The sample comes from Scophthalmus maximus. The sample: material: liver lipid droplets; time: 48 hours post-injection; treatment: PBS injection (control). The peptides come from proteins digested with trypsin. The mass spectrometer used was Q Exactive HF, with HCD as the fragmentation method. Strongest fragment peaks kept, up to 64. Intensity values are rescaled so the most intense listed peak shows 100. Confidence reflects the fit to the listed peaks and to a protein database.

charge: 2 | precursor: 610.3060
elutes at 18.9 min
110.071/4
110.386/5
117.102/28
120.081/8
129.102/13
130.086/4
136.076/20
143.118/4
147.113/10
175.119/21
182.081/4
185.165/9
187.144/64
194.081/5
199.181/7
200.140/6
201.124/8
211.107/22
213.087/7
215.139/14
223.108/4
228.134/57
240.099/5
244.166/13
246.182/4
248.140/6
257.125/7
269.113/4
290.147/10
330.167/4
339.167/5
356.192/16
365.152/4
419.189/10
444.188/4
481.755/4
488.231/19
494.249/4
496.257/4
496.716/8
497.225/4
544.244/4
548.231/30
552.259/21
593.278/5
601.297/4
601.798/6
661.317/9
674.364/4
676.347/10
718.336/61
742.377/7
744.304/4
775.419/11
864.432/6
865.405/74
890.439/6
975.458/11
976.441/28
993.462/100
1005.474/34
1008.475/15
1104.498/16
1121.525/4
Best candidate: TLDDTTDTLPK (99%)
PTMs: none
Chemical formula: C51H86N12O22
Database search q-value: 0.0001
Protein: Catenin delta-1-like (LOC118319242, A0A8D3BBH1)
Position in protein: 892-902
Organism: Scophthalmus maximus
Fragment annotation: 147.113 [y1], 244.166 [y2], 674.364 [y6], 775.419 [y7], 890.439 [y8], 1005.474 [y9], 215.139 [b2], 330.167 [b3], 976.441 [b9], 129.102 [y1-H2O], 130.086 [y1-NH3], 744.304 [b7-H2O], 187.144 [a2], 601.297 [parent-H2O++], 601.798 [parent-NH3++]